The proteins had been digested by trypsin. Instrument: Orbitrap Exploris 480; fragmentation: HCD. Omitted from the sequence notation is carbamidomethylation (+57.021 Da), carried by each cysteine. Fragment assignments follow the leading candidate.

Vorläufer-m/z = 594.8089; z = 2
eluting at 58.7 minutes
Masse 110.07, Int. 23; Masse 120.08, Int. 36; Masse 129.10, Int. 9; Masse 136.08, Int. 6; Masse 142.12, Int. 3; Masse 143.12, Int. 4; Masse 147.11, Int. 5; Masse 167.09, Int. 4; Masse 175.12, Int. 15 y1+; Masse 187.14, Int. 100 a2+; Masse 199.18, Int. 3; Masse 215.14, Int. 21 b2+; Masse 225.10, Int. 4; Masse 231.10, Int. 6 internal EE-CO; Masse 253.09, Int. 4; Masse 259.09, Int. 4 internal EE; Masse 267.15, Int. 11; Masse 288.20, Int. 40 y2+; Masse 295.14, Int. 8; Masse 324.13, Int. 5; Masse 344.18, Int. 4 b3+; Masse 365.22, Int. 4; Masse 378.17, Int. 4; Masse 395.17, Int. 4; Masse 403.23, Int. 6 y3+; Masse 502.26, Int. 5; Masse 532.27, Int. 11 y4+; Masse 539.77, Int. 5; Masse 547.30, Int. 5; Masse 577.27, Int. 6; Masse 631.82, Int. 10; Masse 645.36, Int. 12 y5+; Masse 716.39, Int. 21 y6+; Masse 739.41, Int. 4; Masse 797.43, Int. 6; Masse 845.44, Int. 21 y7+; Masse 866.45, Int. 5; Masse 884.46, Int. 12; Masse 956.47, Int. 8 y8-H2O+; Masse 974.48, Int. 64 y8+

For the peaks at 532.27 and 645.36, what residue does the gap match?
Gap of 113.09 observed, consistent with residue mass 113.08 for leucine or isoleucine (L/I).

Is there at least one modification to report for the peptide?
None to report.

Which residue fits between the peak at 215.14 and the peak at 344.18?
The match is glutamate (E): gap 129.04, residue mass 129.04.

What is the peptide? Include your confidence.
TIEEAIEDIR, probability 0.99